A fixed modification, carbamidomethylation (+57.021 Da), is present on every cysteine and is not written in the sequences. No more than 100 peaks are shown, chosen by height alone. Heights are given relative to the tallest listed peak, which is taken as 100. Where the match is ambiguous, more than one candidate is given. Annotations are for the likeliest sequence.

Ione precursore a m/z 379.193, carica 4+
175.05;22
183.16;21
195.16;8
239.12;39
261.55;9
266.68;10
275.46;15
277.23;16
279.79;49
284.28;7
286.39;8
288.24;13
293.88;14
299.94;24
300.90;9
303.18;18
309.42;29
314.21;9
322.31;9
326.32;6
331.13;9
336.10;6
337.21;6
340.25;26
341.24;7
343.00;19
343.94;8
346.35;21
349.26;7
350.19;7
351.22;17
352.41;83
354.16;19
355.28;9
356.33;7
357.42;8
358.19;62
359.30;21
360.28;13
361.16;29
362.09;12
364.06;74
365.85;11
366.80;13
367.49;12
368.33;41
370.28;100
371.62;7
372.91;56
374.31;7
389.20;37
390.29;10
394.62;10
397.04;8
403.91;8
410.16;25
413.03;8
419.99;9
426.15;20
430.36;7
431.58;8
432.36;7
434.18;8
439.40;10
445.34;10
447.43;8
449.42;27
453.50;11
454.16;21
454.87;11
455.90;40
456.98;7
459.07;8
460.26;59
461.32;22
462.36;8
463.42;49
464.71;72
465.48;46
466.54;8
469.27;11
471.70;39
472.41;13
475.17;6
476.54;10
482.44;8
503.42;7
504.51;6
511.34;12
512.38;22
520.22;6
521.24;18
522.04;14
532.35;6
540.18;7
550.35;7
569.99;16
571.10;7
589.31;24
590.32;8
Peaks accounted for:
ion	m/z
b9+++	352.41
y6++	364.06
y8++	464.71
y4	460.26
b8++	463.42
b2	239.12
y12+++	471.70
y3	389.20
y5	589.31
y4 isotope	461.32
y1	175.05
y9++	521.24
y10++	569.99
y2	288.24
b7++	394.62
y3 isotope	390.29
y5 isotope	590.32
b6++	337.21
Candidate: THHPISDHEATLR (confidence 0.50); THHPLSDHEATLR (confidence 0.50)
Mass alone cannot separate the I and L versions.
Precursor neutral mass: 1512.743 Da

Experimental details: Conditions of this sample: run type: standard; material: synthetic tryptic peptide pool. Fragmentation was carried out by CID, with Orbitrap Fusion ETD as the instrument. Fragments were measured at unit resolution, so match them within 0.5 m/z. These are synthetic peptides, not a digest.